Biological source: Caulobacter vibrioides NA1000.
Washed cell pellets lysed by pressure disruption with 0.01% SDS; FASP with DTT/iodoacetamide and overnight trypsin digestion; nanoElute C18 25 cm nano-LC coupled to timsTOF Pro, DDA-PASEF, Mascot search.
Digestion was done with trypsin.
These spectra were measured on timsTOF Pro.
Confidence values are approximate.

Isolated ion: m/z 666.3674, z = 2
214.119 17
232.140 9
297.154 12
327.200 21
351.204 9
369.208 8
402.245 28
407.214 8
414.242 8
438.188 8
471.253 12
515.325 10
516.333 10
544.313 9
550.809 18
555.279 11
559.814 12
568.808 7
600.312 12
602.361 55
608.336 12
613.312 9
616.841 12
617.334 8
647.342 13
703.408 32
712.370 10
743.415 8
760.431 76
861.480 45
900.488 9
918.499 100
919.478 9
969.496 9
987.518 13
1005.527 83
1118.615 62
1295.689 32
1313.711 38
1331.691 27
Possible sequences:
1) VNLSGTGTSLGIGR [99%]
PTMs: none
Formula: C55H98N18O20
Calculated mass: 1330.7205 Da
Precursor mass error: -0.2 ppm
Intensity explained: 74%
Cleavages seen: 12 of 13
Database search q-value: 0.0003
Taxon: Caulobacter vibrioides
Observed mass: 1330.720 Da
Order not fixed by the main ion series: G13-R14
Peak assignments:
m/z 232.14: y2+ +GR
m/z 402.25: y4+ +GI
m/z 515.33: y5+ +L
m/z 602.36: y6+ +S
m/z 703.41: y7+ +T
m/z 760.43: y8+ +G
m/z 861.48: y9+ +T
m/z 918.50: y10+ +G
m/z 1005.53: y11+ +S
m/z 1118.62: y12+ +L
m/z 559.81: y12++
m/z 616.84: y13++ +N
m/z 214.12: b2+ +VN
m/z 327.20: b3+ +L
m/z 414.24: b4+ +S
m/z 471.25: b5+ +G
m/z 987.52: b11+
m/z 743.42: y8-NH3+
m/z 900.49: y10-H2O+
m/z 550.81: y12-H2O++
m/z 555.28: b6-NH3+
m/z 712.37: b8-H2O+
m/z 969.50: b11-H2O+